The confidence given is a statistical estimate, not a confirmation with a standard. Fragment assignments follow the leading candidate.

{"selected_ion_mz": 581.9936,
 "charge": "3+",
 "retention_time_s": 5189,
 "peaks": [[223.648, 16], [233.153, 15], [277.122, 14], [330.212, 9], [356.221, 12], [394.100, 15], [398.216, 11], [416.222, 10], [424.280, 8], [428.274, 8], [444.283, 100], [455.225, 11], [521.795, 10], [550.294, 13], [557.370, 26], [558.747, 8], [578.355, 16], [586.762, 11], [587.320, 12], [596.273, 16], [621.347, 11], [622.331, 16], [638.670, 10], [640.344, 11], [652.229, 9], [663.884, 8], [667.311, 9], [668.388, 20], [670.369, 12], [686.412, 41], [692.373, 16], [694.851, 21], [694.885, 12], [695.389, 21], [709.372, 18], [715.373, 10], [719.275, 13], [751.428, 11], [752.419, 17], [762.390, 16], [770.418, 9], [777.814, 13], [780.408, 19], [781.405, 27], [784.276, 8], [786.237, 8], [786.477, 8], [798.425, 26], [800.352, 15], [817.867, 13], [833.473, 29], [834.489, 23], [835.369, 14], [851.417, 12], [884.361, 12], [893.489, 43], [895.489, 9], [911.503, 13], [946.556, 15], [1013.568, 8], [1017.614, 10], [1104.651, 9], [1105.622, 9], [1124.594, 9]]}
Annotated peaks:
m/z 444.283: y4
m/z 557.370: y5 +I
m/z 686.412: y6 +E
m/z 833.473: y7 +F
m/z 946.556: y8 +L
m/z 1017.614: y9 +A
m/z 1104.651: y10 +S
m/z 621.347: y11++ +H
m/z 694.885: y12++ +F
m/z 751.428: y13++ +L
m/z 356.221: b3 +ELL
m/z 640.344: b5 +FH
m/z 798.425: b7 +SA
m/z 911.503: b8 +L
m/z 668.388: y6-H2O
m/z 622.331: b5-H2O
m/z 709.372: b6-H2O
m/z 780.408: b7-H2O
m/z 893.489: b8-H2O
m/z 770.418: a7
m/z 277.122: internal-FE
m/z 695.389: y12++ isotope
Sequence: ELLFHSALFEIPSLK, 99%
Error: -1.0 ppm
Explained intensity: 48%
Backbone bonds with an ion: 10 of 14
Protein match: Protein kinase domain-containing protein (XAT740_LOCUS795, A0A813PPR6)
Location: 316-330
Precursor neutral mass: 1742.959 Da

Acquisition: The biological material was derived from Adineta vaga. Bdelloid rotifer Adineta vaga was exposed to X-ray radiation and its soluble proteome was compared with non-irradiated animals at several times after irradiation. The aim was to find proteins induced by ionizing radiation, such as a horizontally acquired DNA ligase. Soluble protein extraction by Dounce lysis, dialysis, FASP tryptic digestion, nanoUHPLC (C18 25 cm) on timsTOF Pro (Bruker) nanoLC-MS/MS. The sample: material: whole animal soluble protein extract. Proteins were subjected to digestion with trypsin. The mass spectrometer was timsTOF Pro.